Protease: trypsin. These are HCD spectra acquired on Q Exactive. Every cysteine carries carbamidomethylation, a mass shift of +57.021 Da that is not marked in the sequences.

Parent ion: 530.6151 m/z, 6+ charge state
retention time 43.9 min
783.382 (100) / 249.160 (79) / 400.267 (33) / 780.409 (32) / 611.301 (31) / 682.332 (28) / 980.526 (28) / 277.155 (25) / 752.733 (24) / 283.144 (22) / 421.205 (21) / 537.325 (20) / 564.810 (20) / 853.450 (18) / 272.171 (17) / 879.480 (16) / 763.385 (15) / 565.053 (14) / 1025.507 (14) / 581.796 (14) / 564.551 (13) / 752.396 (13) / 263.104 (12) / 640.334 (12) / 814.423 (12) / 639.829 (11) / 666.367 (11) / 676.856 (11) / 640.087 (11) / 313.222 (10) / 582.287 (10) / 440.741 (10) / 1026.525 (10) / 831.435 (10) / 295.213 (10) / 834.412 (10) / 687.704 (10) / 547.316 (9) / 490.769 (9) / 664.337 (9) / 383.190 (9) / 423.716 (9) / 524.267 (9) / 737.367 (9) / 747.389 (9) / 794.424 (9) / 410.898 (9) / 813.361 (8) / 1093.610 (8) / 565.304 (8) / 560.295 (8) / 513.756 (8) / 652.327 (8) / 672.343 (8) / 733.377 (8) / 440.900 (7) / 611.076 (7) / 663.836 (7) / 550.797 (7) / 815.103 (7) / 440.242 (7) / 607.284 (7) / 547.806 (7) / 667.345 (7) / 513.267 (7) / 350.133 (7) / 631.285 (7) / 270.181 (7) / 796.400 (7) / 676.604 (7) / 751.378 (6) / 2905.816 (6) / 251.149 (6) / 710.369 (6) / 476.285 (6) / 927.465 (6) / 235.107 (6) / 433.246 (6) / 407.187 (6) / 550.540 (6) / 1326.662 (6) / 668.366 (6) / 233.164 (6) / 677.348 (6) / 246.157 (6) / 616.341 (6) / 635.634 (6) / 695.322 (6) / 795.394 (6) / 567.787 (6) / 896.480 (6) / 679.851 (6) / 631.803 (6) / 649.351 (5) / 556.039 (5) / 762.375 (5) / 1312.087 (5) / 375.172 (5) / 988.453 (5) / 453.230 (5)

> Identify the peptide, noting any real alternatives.
AKLYFDSVGHYSRPDVLHLTVNEHPRK
Conf.: 0.99
Lower-ranked matches: none found

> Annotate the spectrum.
295.213: b3-H2O
313.222: b3
350.133: internal-FDS
400.267: y3
410.898: y10 3+
440.242: y7 2+
476.285: b4
490.769: y8 2+
537.325: y4
547.316: y9 2+
666.367: y5
687.704: y17 3+
752.396: y19 3+
752.733: y19 3+ isotope
763.385: y6-NH3
780.409: y6
814.423: y21 3+
879.480: y7
980.526: y8
1093.610: y9

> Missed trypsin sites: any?
2: after K2 and R26.

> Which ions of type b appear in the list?
b3 and b4.

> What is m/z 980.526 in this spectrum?
m/z 980.526 is identified as y8, representing the last 8 residues (TVNEHPRK), charge 1+.

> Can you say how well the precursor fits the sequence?
We calculate m/z 530.6151, so the error is -0.1 ppm.